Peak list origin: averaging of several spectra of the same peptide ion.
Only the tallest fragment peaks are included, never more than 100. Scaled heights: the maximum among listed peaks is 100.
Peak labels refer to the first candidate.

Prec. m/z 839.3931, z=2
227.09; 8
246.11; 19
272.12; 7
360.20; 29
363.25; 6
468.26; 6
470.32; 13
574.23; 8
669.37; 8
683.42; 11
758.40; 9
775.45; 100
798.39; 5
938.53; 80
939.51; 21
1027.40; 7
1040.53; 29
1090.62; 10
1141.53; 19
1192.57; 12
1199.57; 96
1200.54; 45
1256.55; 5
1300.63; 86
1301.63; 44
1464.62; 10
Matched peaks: 775.45: y7+ | 938.53: y8+ | 1199.57: y10+ | 1300.63: y11+ | 360.20: b3-H2O+ | 939.51: y8+ iso1 | 1200.54: y10+ iso1 | 1301.63: y11+ iso1
Proposed sequence: YTLTC(+57.02)TYN(+0.98)DLASVR
Est. probability: 90%
Intensity explained: 72%
Source protein: Glutamate-1-semialdehyde 2,1-aminomutase (hemL, P23893)
Position in protein: 175-188

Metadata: Organism of origin: Escherichia coli. Fragmented by HCD. Fragments were measured at unit resolution, so match them within 0.5 m/z.